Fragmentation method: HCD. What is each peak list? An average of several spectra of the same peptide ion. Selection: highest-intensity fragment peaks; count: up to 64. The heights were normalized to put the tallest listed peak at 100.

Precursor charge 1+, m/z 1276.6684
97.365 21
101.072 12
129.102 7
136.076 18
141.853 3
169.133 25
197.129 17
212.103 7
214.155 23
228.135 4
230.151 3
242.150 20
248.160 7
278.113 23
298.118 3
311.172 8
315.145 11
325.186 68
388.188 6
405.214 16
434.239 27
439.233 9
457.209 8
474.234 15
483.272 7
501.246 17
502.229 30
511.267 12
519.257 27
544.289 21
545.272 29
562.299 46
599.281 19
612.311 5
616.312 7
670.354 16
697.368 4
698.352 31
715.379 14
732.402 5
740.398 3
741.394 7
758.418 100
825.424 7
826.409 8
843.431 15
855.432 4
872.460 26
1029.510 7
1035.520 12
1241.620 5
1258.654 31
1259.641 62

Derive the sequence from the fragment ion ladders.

The precursor at m/z 1276.6684 with charge 1+ has a neutral mass of 1275.661 Da.

Beginning at water plus a proton (19.018), read the y ions from the C-terminus:
y2 248.160: +229.142 = a gap consistent with K + T
y3 434.239: +186.079 = W
y4 562.299: +128.060 = Q
y6 758.418: +196.119 = a gap consistent with P + V
y7 872.460: +114.042 = N
y8 1035.520: +163.060 = Y
Step from the last y ion to MH+: 241.15 = a gap consistent with L/I + Q

Starting from a proton (1.007), the b series reads from the N-terminus:
b2 242.150: +241.143 = a gap consistent with L/I + Q
b3 405.214: +163.064 = Y
b4 519.257: +114.043 = N
b5 616.312: +97.055 = P
b6 715.379: +99.067 = V
b7 843.431: +128.052 = Q
b8 1029.510: +186.079 = W
From: last b ion; to: whole peptide (MH+ - H2O); difference: 229.15 = a gap consistent with K + T

What the steps support is [241.143]YNPVQW[229.142]; they leave the rest open.

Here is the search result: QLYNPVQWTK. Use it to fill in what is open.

QL weighs 241.143, for the gap of 241.143.
TK weighs 229.143, for the gap of 229.142.
Peptide mass: 1275.661 Da (calculated).

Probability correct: 99%
Interpreted peaks: [(101.072, "a1"), (129.102, "y1-H2O"), (136.076, "Imm-Y"), (169.133, "int PV-CO"), (197.129, "int PV"), (212.103, "int NP"), (214.155, "a2"), (228.135, "int VQ"), (230.151, "y2-H2O"), (242.150, "b2"), (248.160, "y2"), (278.113, "int YN"), (311.172, "int NPV"), (315.145, "int QW"), (325.186, "int PVQ"), (405.214, "b3"), (434.239, "y3"), (439.233, "int NPVQ"), (474.234, "int YNPV"), (511.267, "int PVQW"), (519.257, "b4"), (544.289, "y4-H2O"), (562.299, "y4"), (599.281, "b5-NH3"), (612.311, "int PVQWT"), (616.312, "b5"), (697.368, "b6-H2O"), (698.352, "b6-NH3"), (715.379, "b6"), (740.398, "y6-H2O"), (741.394, "y6-NH3"), (758.418, "y6"), (825.424, "b7-H2O"), (826.409, "b7-NH3"), (843.431, "b7"), (855.432, "y7-NH3"), (872.460, "y7"), (1029.510, "b8"), (1035.520, "y8"), (1258.654, "parent-H2O"), (1259.641, "parent-NH3")]